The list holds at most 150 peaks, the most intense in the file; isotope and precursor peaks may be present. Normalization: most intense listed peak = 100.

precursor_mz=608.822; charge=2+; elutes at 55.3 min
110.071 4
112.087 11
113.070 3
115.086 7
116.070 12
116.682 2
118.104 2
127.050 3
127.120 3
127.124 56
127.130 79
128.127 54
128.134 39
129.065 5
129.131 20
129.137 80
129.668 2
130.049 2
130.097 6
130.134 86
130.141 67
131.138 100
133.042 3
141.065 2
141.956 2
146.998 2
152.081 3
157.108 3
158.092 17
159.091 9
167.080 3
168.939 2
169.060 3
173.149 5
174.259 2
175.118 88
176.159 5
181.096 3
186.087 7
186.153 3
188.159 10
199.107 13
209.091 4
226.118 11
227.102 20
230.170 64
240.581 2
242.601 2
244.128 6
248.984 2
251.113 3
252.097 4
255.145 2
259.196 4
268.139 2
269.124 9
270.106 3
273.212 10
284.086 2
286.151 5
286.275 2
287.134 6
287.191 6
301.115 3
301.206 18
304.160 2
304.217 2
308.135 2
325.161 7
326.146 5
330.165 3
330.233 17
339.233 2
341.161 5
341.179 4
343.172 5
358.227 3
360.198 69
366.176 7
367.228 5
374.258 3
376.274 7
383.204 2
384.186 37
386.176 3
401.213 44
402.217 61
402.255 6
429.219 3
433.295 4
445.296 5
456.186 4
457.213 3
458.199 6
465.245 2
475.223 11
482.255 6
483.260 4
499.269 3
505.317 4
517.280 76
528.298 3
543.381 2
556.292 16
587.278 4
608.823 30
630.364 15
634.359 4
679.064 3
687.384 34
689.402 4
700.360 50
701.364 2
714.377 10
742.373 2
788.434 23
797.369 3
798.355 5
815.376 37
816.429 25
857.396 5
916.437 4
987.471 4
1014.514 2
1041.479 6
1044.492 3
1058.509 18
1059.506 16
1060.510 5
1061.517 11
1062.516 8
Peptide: [+229.1629]-ATDLGEPER
Chance of being right: 99%
Mods: a TMT 6/10/11-plex tag on the N-terminus
Elemental formula: C48[13C]4H86N13[15N]O19
Theoretical neutral mass: 1215.6298 Da
Matched intensity: 67%
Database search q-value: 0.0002
Species: Homo sapiens
Neutral mass: 1215.629 Da
Order taken from the database: none
What each peak is:
131.138 reporter ion
175.118 y(1)
130.134 reporter ion
129.137 reporter ion
127.130 reporter ion
517.280 b(3)
130.141 reporter ion
230.170 cleaved tag
127.124 reporter ion
128.127 reporter ion
700.360 y(6)
401.213 y(3)
128.134 reporter ion
384.186 y(3)-NH3
687.384 b(5)
608.823 prec++
816.429 b(6)
788.434 a(6)
227.102 internal EP
129.131 reporter ion
301.206 b(1)
158.092 y(1)-NH3
630.364 b(4)
199.107 internal EP-CO
112.087 immonium R-NH3
273.212 a(1)
402.255 b(2)
287.134 y(2)-NH3
286.151 y(2)-H2O
798.355 y(7)-NH3
587.278 y(5)
209.091 internal EP-H2O
916.437 y(8)
499.269 b(3)-H2O
374.258 a(2)
157.108 y(1)-H2O
330.165 internal TDL
797.369 y(7)-H2O
127.120 reporter ion
383.204 y(3)-H2O
701.364 y(6) M+1
304.160 y(2)

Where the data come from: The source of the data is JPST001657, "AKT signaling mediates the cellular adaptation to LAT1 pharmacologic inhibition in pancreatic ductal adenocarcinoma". Sample species: Homo sapiens. The enzyme used for digestion was trypsin. Mass spectrometer used: Q Exactive.